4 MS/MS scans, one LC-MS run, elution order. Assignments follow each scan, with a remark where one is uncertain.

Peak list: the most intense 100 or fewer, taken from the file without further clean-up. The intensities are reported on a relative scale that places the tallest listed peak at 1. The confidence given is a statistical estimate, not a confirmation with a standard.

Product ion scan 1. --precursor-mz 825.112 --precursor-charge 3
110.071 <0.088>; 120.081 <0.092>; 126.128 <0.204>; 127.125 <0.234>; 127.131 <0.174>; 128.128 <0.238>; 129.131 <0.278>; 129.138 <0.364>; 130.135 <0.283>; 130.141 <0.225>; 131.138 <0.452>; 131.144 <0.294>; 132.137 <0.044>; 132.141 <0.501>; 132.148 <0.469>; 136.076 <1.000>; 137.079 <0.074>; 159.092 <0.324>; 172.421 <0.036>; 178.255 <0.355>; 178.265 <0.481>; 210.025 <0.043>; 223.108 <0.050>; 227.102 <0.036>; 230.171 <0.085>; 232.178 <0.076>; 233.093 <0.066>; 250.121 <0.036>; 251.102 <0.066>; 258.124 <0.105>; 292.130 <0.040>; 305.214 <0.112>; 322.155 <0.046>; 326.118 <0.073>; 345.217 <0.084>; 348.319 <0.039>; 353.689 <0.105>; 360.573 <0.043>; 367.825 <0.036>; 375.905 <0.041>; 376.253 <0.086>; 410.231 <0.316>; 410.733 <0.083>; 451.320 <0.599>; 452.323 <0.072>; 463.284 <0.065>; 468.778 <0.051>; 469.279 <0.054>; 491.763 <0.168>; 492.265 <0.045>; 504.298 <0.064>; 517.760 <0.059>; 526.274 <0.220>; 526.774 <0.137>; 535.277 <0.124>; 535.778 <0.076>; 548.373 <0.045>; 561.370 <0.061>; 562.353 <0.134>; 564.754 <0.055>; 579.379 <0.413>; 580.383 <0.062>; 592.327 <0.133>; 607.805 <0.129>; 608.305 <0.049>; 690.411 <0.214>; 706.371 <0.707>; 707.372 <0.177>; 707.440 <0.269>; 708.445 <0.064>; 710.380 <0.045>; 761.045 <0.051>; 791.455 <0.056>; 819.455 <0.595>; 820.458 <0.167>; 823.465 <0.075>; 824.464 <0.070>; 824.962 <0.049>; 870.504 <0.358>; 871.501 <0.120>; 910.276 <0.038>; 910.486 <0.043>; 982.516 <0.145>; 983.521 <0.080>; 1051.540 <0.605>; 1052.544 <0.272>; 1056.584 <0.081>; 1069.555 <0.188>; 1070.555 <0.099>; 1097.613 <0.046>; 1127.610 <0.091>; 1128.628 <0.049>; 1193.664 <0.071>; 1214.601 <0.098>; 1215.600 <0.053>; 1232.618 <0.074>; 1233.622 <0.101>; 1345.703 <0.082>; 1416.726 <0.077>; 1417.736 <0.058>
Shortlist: {"(tmtpro)-ASENIYSYLAWYQQK(tmtpro) as its M+1 isotope": 0.99}
Assigned peaks: 136.076 Y immonium, 706.371 b4, 1051.540 b7-H2O, 451.320 y1, 819.455 b5, 132.141 reporter, 132.148 reporter, 131.138 reporter, 579.379 y2, 129.138 reporter, 870.504 y4, 159.092 W immonium, 131.144 reporter, 130.135 reporter, 129.131 reporter, 1052.544 b7-H2O+i, 707.440 y3, 128.128 reporter, 127.125 reporter, 130.141 reporter, 690.411 y3-NH3, 126.128 reporter, 1069.555 b7, 707.372 b4+i, 127.131 reporter, 820.458 b5+i, 982.516 b6, 562.353 y2-NH3, 592.327 b3, 871.501 y4+i, 305.214 cleaved tag, 258.124 AW internal, 1233.622 b8+i, 1070.555 b7+i, 1214.601 b8-H2O, 1127.610 y6, 376.253 b1, 1345.703 b9, 1056.584 y5, 983.521 b6+i, 1416.726 b10, 1232.618 b8, 137.079 Y immonium+i, 452.323 y1+i, 251.102 YS internal, 233.093 YS-H2O internal, 463.284 b2, 708.445 y3+i, 580.383 y2+i, 561.370 y2-H2O, 1417.736 b10+i, 791.455 a5, 1215.600 b8-H2O+i, 223.108 YS-CO internal, 132.137 reporter, 292.130 YQ internal

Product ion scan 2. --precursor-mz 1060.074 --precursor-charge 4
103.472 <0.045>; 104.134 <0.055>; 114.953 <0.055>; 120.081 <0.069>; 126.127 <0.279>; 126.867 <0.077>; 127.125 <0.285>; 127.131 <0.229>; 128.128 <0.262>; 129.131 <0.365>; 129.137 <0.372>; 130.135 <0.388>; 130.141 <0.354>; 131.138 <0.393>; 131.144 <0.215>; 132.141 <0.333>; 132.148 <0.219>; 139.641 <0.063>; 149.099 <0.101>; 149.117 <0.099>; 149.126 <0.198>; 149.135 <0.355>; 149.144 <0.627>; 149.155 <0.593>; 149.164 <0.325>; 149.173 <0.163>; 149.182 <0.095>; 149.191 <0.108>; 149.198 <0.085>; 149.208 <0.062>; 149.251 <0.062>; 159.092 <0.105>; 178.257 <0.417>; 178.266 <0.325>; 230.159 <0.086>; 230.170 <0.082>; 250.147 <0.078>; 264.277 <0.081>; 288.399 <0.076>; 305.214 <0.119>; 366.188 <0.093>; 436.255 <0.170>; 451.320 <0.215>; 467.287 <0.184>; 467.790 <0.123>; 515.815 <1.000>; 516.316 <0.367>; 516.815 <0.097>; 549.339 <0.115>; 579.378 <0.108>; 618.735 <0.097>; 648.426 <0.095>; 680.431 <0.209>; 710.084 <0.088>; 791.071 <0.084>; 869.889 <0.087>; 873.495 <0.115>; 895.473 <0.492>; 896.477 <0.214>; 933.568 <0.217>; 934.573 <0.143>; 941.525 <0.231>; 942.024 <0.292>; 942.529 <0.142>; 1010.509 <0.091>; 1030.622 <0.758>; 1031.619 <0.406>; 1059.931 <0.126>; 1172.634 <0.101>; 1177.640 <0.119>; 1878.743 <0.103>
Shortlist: {"(tmtpro)-MIMTNPIATGK(tmtpro)DPTFDTITYEWAPPGVTQK(tmtpro) as its M+1 isotope": 0.90}
Assigned peaks: 515.815 y7(2+), 1030.622 y7, 895.473 b5, 1031.619 y7+i, 131.138 reporter, 130.135 reporter, 129.137 reporter, 516.316 y7(2+)+i, 129.131 reporter, 130.141 reporter, 132.141 reporter, 942.024 b12(2+)+i, 127.125 reporter, 126.127 reporter, 128.128 reporter, 941.525 b12(2+), 127.131 reporter, 132.148 reporter, 933.568 y6, 131.144 reporter, 451.320 y1, 896.477 b5+i, 680.431 y3, 467.287 y6(2+), 436.255 b1, 934.573 y6+i, 942.529 b12(2+)+2i, 467.790 y6(2+)+i, 305.214 cleaved tag, 549.339 b2, 579.378 y2, 159.092 W immonium, 516.815 y7(2+)+2i, 120.081 F immonium

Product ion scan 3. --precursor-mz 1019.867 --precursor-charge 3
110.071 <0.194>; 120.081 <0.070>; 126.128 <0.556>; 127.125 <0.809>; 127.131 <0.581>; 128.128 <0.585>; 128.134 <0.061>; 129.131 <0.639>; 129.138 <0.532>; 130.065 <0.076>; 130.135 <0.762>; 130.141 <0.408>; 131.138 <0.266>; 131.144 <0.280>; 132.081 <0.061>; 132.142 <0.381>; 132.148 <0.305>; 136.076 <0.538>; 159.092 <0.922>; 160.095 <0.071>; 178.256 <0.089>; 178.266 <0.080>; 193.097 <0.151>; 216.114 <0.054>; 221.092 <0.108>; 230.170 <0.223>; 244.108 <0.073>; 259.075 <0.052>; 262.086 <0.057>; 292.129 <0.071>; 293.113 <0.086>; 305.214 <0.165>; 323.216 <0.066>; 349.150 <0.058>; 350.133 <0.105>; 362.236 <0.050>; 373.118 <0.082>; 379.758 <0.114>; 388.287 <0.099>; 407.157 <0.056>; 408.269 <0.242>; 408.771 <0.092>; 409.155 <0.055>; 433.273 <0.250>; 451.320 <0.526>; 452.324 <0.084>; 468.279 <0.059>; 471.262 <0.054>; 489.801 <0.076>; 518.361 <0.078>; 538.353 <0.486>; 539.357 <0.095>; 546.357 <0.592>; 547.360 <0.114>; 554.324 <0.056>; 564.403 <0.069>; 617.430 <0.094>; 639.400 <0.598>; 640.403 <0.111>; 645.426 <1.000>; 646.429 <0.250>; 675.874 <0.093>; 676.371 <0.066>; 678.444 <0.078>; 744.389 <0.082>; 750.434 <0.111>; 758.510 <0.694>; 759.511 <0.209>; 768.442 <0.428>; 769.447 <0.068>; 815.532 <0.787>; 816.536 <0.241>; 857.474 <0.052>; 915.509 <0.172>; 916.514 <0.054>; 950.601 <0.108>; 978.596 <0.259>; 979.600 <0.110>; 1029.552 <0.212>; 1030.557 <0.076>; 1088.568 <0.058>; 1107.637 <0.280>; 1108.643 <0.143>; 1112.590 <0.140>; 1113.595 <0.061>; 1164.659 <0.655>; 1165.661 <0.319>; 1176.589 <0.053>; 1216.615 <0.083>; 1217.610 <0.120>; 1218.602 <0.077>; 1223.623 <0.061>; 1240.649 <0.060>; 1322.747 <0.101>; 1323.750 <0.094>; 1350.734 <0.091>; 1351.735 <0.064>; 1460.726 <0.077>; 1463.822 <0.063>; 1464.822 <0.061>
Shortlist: {"(tmtpro)-YFEITEEPPFVHYLNTFSSK(tmtpro) as its M+1 isotope": 0.55, "(tmtpro)-YFEITEEPPFVHYLN(deam)TFSSK(tmtpro)": 0.30}
Deamidation and a 13C precursor both add about 1 Da.
Assigned peaks under the best match: 127.125 reporter, 130.135 reporter, 129.131 reporter, 128.128 reporter, 127.131 reporter, 126.128 reporter, 136.076 Y immonium, 129.138 reporter, 451.320 y1, 538.353 y2, 130.141 reporter, 132.142 reporter, 132.148 reporter, 131.144 reporter, 131.138 reporter, 110.071 H immonium, 305.214 cleaved tag, 1217.610 b7+i, 539.357 y2+i, 452.324 y1+i, 1216.615 b7, 744.389 b3, 120.081 F immonium, 128.134 reporter, 468.279 b1, 857.474 b4

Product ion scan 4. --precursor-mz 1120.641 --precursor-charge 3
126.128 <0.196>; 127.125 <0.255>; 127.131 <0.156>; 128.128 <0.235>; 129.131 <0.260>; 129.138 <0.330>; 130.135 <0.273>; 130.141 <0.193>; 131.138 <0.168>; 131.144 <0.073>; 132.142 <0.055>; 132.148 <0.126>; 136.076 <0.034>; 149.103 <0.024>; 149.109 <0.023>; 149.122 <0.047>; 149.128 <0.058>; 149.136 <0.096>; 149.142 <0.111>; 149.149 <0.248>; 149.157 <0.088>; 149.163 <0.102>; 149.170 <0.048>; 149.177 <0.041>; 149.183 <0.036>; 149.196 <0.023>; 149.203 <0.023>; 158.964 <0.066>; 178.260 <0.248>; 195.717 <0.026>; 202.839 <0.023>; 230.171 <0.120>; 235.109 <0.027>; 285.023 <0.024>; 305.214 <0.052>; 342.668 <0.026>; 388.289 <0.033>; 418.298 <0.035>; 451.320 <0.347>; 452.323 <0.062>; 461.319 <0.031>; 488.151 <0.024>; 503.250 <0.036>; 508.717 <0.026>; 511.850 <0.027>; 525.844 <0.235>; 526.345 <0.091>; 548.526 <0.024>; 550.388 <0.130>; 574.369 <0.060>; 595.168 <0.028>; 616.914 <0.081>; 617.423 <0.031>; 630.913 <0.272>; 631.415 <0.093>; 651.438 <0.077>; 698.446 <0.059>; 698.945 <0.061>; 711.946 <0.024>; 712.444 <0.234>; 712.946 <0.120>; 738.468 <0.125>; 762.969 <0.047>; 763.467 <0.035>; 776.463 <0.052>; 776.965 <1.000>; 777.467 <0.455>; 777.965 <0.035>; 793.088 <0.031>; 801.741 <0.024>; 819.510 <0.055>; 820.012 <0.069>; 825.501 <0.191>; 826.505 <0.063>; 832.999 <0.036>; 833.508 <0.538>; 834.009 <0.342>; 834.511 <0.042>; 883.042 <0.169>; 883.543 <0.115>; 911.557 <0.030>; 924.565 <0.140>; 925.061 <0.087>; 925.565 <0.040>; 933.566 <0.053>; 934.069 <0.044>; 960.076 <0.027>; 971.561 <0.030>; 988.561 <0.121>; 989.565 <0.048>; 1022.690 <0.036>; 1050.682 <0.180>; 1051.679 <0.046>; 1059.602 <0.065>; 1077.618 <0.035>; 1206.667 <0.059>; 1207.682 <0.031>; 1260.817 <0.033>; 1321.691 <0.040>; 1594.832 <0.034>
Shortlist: {"(tmtpro)-IK(tmtpro)AEPLYELVTATDFAYSSTVK(tmtpro) as its M+1 isotope": 0.99}
Assigned peaks: 776.965 b8(2+), 833.508 b9(2+), 777.467 b8(2+)+i, 451.320 y1, 834.009 b9(2+)+i, 129.138 reporter, 130.135 reporter, 630.913 b6(2+), 129.131 reporter, 127.125 reporter, 525.844 b4(2+), 128.128 reporter, 712.444 b7(2+), 126.128 reporter, 130.141 reporter, 825.501 y5, 1050.682 b4, 883.042 b10(2+), 131.138 reporter, 127.131 reporter, 924.565 b11-H2O(2+), 550.388 y2, 132.148 reporter, 738.468 y4, 988.561 y6, 712.946 b7(2+)+i, 883.543 b10(2+)+i, 631.415 b6(2+)+i, 526.345 b4(2+)+i, 925.061 b11-H2O(2+)+i, 651.438 y3, 131.144 reporter, 1059.602 y7, 826.505 y5+i, 452.323 y1+i, 574.369 b5(2+), 1206.667 y8, 132.142 reporter, 933.566 b11(2+), 305.214 cleaved tag, 989.565 y6+i, 1051.679 b4+i, 934.069 b11(2+)+i, 834.511 b9(2+)+2i, 925.565 b11-H2O(2+)+2i, 1321.691 y9, 1022.690 a4, 503.250 EPLY internal, 777.965 b8(2+)+2i, 418.298 b1, 136.076 Y immonium, 1594.832 y12, 1260.817 b6, 461.319 b3(2+), 960.076 b12-H2O(2+), 235.109 AY internal

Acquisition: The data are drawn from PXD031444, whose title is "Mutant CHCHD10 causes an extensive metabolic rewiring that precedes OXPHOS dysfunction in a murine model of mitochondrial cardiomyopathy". organism=Mus musculus. Experimental condition: material: heart. The sample was digested using trypsin. MS/MS on Orbitrap Fusion Lumos, fragmentation by HCD.